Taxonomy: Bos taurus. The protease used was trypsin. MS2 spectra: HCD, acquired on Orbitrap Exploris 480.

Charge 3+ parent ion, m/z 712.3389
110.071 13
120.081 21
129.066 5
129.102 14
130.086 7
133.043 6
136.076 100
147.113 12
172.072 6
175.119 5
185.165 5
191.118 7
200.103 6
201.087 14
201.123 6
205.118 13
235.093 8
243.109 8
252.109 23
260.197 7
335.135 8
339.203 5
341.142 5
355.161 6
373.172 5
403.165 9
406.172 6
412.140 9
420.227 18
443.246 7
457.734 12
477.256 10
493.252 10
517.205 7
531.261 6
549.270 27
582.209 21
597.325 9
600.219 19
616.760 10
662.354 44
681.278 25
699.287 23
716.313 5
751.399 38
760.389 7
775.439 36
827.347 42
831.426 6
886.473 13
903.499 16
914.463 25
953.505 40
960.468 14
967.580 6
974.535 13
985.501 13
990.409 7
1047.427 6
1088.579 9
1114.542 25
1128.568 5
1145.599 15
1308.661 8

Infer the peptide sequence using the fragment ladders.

Since the precursor at m/z 712.3389 has charge 3+, its neutral mass is 2133.995 Da.

y series, read from the C-terminus, beginning at water plus a proton (19.018):
y1 147.113: +128.095 = K
y2 260.197: +113.084 = L/I
y3 420.227: +160.030 = C(+57.02)
y4 549.270: +129.043 = E
y5 662.354: +113.084 = L/I
y6 775.439: +113.085 = L/I
y7 903.499: +128.060 = Q
y8 974.535: +71.036 = A
y9 1088.579: +114.044 = N
y10 1145.599: +57.020 = G
y11 1308.661: +163.062 = Y
From the last y ion up to MH+: 826.34 = a stretch that the mass alone does not identify

Beginning at a proton (1.007), read the b ions from the N-terminus:
b2 252.109: +251.102 = a gap that fits H + N (order open)
b3 412.140: +160.031 = C(+57.02)
b5 600.219: +188.079 = a gap that fits G + M, or S + T (order open)
b6 699.287: +99.068 = V
b7 827.347: +128.060 = Q
b8 990.409: +163.062 = Y
b9 1047.427: +57.018 = G

What the steps support is [251.102 Da]C(cam)[188.079 Da]VQYGNAQLLEC(cam)LK; they leave the rest open. L = Leu or Ile.

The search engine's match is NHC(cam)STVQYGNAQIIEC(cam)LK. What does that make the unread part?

NH accounts for the 251.102 gap (calc. 251.102).
ST accounts for the 188.079 gap (calc. 188.080).
The whole peptide comes to 2133.994 Da, against 2133.995 measured.

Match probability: 99%
Interpreted peaks: 110.071 (imm(H)), 129.102 (y1-H2O), 130.086 (y1-NH3), 133.043 (imm(C(cam))), 136.076 (imm(Y)), 147.113 (y1), 172.072 (internal GN), 200.103 (internal AQ), 201.123 (internal TV), 243.109 (internal GNA), 252.109 (b2), 260.197 (y2), 335.135 (internal YGN), 341.142 (b6-H2O^2+), 403.165 (internal IEC(cam)), 406.172 (internal YGNA), 412.140 (b3), 420.227 (y3), 443.246 (y7-H2O^2+), 531.261 (y4-H2O), 549.270 (y4), 582.209 (b5-H2O), 600.219 (b5), 616.760 (b11^2+), 662.354 (y5), 681.278 (b6-H2O), 699.287 (b6), 775.439 (y6), 827.347 (b7), 886.473 (y7-NH3), 903.499 (y7), 974.535 (y8), 990.409 (b8), 1047.427 (b9), 1088.579 (y9), 1128.568 (y10-NH3), 1145.599 (y10), 1308.661 (y11)